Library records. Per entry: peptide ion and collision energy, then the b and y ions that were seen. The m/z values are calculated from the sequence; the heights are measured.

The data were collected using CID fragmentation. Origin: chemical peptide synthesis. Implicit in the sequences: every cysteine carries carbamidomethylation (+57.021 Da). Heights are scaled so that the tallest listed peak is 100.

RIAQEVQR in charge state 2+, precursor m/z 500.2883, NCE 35
175.119 (45) [y1]
270.192 (6) [b2]
299.669 (2) [b5^2]
303.178 (9) [y2]
341.230 (14) [b3]
349.203 (1) [b6^2]
402.246 (73) [y3]
422.238 (8) [y7^2]
469.288 (21) [b4]
531.289 (7) [y4]
598.331 (100) [b5]
659.347 (13) [y5]
697.399 (60) [b6]
730.384 (40) [y6]
825.458 (69) [b7]
843.468 (46) [y7]

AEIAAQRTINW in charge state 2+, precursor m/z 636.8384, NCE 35
201.087 (5) [b2]
205.097 (8) [y1]
314.171 (10) [b3]
319.140 (50) [y2]
385.208 (8) [b4]
421.230 (2) [b8^2]
432.224 (10) [y3]
456.245 (10) [b5]
477.772 (5) [b9^2]
533.272 (9) [y4]
534.793 (54) [b10^2]
536.799 (26) [y9^2]
584.304 (10) [b6]
601.320 (2) [y10^2]
689.373 (19) [y5]
740.405 (16) [b7]
817.432 (19) [y6]
841.453 (21) [b8]
888.469 (21) [y7]
954.537 (100) [b9]
959.506 (17) [y8]
1068.580 (24) [b10]
1072.590 (3) [y9]

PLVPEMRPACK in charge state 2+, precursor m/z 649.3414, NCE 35
211.144 (18) [b2]
310.213 (17) [b3]
407.265 (2) [b4]
446.212 (8) [y7^2]
475.233 (4) [y4]
494.739 (23) [y8^2]
536.308 (2) [b5]
544.273 (35) [y9^2]
576.289 (6) [b10^2]
600.815 (4) [y10^2]
631.334 (8) [y5]
762.375 (7) [y6]
823.449 (4) [b7]
891.418 (16) [y7]
988.470 (100) [y8]
991.539 (1) [b9]
1087.539 (7) [y9]
1151.570 (8) [b10]

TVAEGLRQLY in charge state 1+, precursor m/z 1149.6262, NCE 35
423.224 (2) [y3]
458.225 (2) [b5]
571.309 (2) [b6]
579.325 (4) [y4]
692.409 (5) [y5]
727.410 (36) [b7]
749.430 (100) [y6]
855.468 (18) [b8]
878.473 (4) [y7]
949.510 (13) [y8]
968.552 (52) [b9]
1048.579 (3) [y9]

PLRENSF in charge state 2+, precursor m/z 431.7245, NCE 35
166.086 (62) [y1]
211.144 (12) [b2]
253.118 (48) [y2]
305.669 (14) [b5^2]
326.656 (24) [y5^2]
349.185 (100) [b6^2]
367.245 (26) [b3]
383.198 (93) [y6^2]
496.288 (19) [b4]
610.331 (45) [b5]
652.305 (62) [y5]
697.363 (83) [b6]
765.389 (29) [y6]

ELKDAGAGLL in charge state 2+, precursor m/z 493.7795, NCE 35
243.134 (8) [b2]
245.186 (15) [y2]
302.207 (50) [y3]
371.229 (12) [b3]
372.716 (8) [y8^2]
373.245 (12) [y4]
428.232 (100) [b9^2]
429.258 (27) [y9^2]
430.266 (23) [y5]
486.256 (15) [b4]
557.293 (8) [b5]
614.314 (4) [b6]
616.330 (15) [y7]
685.352 (8) [b7]
742.373 (19) [b8]
744.425 (31) [y8]
855.457 (31) [b9]

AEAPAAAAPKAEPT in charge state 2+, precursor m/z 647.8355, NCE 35
201.087 (2) [b2]
217.118 (26) [y2]
272.124 (2) [b3]
346.161 (3) [y3]
357.195 (6) [y7^2]
369.177 (19) [b4]
417.198 (1) [y4]
428.232 (3) [y9^2]
440.214 (19) [b5]
475.259 (2) [b11^2]
511.251 (35) [b6]
512.277 (7) [y11^2]
539.780 (7) [b12^2]
545.293 (9) [y5]
547.796 (3) [y12^2]
582.288 (44) [b7]
588.306 (48) [b13^2]
612.317 (6) [y13^2]
642.346 (10) [y6]
653.325 (5) [b8]
713.383 (52) [y7]
750.378 (4) [b9]
784.420 (48) [y8]
855.457 (33) [y9]
878.473 (4) [b10]
926.494 (18) [y10]
949.510 (6) [b11]
1078.553 (100) [b12]

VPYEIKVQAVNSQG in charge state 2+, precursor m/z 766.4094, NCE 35
291.130 (8) [y3]
360.192 (4) [b3]
405.173 (23) [y4]
465.754 (1) [y9^2]
489.234 (18) [b4]
504.241 (16) [y5]
514.792 (3) [b9^2]
522.296 (3) [y10^2]
564.327 (10) [b10^2]
575.278 (25) [y6]
586.817 (3) [y11^2]
602.318 (32) [b5]
621.348 (14) [b11^2]
664.864 (16) [b12^2]
668.349 (12) [y12^2]
703.337 (25) [y7]
716.875 (64) [y13^2]
728.893 (79) [b13^2]
730.413 (48) [b6]
802.405 (16) [y8]
829.482 (21) [b7]
930.500 (34) [y9]
957.540 (55) [b8]
1028.578 (38) [b9]
1043.584 (25) [y10]
1127.646 (100) [b10]
1172.627 (13) [y11]
1241.689 (21) [b11]
1328.721 (12) [b12]
1335.690 (13) [y12]

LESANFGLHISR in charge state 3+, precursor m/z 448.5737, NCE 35
243.134 (12) [b2]
472.259 (2) [y8^2]
507.778 (4) [y9^2]
551.294 (100) [y10^2]
615.815 (11) [y11^2]

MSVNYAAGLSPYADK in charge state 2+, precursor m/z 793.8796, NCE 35
262.140 (3) [y2]
333.177 (3) [y3]
432.191 (4) [b4]
496.240 (2) [y4]
578.288 (6) [y11^2]
593.293 (59) [y5]
595.254 (8) [b5]
666.292 (7) [b6]
680.325 (100) [y6]
684.843 (6) [y13^2]
728.359 (2) [y14^2]
737.329 (15) [b7]
850.430 (82) [y8]
907.434 (24) [b9]
921.468 (56) [y9]
992.505 (54) [y10]
994.466 (21) [b10]
1155.568 (17) [y11]
1254.582 (4) [b12]
1269.611 (12) [y12]
1325.620 (6) [b13]
1368.679 (2) [y13]
1440.646 (5) [b14]
1455.711 (1) [y14]